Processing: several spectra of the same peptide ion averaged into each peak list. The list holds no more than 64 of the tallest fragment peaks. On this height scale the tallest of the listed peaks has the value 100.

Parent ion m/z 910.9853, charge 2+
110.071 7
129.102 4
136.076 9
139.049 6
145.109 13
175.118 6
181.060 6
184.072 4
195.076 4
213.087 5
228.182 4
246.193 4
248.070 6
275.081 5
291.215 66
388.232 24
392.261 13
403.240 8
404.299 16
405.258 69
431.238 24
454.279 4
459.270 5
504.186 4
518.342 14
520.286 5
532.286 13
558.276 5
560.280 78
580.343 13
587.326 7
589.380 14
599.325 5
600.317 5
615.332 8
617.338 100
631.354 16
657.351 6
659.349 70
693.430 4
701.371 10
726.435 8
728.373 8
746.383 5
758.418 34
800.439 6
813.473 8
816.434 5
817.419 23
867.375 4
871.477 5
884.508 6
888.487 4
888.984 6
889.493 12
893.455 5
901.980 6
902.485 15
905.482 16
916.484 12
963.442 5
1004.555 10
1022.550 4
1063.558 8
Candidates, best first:
* (itraq4)-TGQEVVFVAEPDNK(itraq4) | 99%
Modified residues: an iTRAQ 4-plex tag on the N-terminus and an iTRAQ 4-plex tag on K14 | Molecular formula: C75[13C]6H129N19[15N]2O26 | Monoisotopic mass: 1819.9560 Da | Bonds covered: 11 of 13 | Order not fixed by the main ion series: T1-Q3
Annotated peaks:
* 617.338 = y4
* 560.280 = b4
* 659.349 = b5
* 405.258 = y2
* 291.215 = y1
* 758.418 = b6
* 431.238 = b3
* 388.232 = y2-17
* 817.419 = y6
* 631.354 = y10^2
* 905.482 = b7
* 145.109 = tag ion
* 532.286 = y8^2
* 916.484 = y7
* 1004.555 = b8
* 728.373 = y5-18
* 403.240 = a3
* 1063.558 = y8
* 901.980 = p-18^2
* 213.087 = int. PD
* 746.383 = y5
* 599.325 = y4-18
* 600.317 = y4-17
* 520.286 = y3

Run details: Organism of origin: Plasmodium falciparum. Fragmentation was done with HCD.